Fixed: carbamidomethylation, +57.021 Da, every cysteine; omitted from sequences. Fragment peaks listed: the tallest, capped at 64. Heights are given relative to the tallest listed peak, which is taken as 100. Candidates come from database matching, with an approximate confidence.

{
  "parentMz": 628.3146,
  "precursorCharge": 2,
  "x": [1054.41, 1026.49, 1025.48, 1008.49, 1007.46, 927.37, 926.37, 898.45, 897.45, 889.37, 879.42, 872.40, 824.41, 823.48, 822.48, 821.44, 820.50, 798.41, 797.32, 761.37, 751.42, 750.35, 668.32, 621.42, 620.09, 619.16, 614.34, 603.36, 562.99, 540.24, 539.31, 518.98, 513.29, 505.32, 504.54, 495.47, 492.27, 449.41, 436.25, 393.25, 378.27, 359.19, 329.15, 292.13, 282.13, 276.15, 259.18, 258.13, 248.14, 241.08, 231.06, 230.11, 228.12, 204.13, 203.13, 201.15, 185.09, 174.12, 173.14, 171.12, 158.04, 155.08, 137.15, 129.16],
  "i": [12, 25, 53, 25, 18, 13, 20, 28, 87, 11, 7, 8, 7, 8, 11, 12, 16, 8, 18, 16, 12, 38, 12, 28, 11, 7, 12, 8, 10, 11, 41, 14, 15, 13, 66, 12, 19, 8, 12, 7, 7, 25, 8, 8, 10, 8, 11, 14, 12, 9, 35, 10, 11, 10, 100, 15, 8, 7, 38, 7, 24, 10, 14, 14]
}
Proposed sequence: MVQFEENGR(+10.01)K(+8.01)
ID confidence: confident
Other contenders: -
Modifications: a heavy SILAC label on R9 and a heavy SILAC label on K10
Molecular formula: C40[13C]12H84N10[15N]6O17S
Share of listed intensity explained: 49%
Cleavages seen: 8 of 9
Protein: T-complex protein 1 subunit gamma (CCT3, P49368)
Observed mass: 1254.615 Da
Residues the ladder does not order: G8-R9
Ions assigned: y1 at 155.08, y3 at 378.27, y4 at 492.27, y5 at 621.42, y6 at 750.35, y7 at 897.45, y7^2 at 449.41, y8 at 1025.48, y8^2 at 513.29, y9^2 at 562.99, b2 at 231.06, b3 at 359.19, y1-18 at 137.15, y5-18 at 603.36, y7-18 at 879.42, y8-18 at 1007.46, y8-17 at 1008.49, a2 at 203.13, precursor-18^2 at 619.16, y6 13C at 751.42, y7 13C at 898.45, y8 13C at 1026.49

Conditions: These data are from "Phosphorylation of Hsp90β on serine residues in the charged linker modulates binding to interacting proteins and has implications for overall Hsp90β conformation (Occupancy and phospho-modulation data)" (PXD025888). The biological material was derived from Homo sapiens. Spectrometer: Orbitrap Fusion. Expect fragment mass errors of up to 0.5 m/z.